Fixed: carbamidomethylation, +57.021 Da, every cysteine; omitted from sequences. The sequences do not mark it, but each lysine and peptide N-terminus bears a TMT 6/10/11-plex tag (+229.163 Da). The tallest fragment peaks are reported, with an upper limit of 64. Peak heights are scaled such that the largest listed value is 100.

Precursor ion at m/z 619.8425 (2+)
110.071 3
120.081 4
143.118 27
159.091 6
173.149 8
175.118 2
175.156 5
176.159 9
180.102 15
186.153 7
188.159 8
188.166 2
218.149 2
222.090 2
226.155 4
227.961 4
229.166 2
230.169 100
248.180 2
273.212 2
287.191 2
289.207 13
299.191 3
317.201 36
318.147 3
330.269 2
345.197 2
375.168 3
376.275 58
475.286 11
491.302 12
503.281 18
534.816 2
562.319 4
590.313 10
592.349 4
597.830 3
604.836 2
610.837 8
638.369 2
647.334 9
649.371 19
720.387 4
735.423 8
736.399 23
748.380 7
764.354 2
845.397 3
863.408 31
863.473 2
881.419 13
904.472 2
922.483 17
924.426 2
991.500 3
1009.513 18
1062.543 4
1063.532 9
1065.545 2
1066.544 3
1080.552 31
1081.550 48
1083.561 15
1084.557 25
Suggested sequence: SWSGSEK
Estimated probability: 75%
Alternative assignments: none found
Fragment annotation:
- imm W, 159.091
- intact tag, 230.169
- a1, 289.207
- b1, 317.201
- y1, 376.275
- a2, 475.286
- b2, 503.281
- a3, 562.319
- b3, 590.313
- y3, 592.349
- precursor-H2O^2, 610.837
- b4, 647.334
- y4, 649.371
- y5, 736.399
- b6-H2O, 845.397
- b6, 863.408
- y6-H2O, 904.472
- y6, 922.483

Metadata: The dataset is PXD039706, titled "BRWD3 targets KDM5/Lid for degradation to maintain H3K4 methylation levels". Sample origin: Drosophila melanogaster. The sample: material: embryos; time: 18-24 h after egg laying; extract: anti-HA immunoprecipitation; mixed conditions: BRWD3-HA IP and Oregon-R control IP, 3 replicates each. Proteins were digested with trypsin. Instrument and fragmentation method: Orbitrap Fusion, HCD.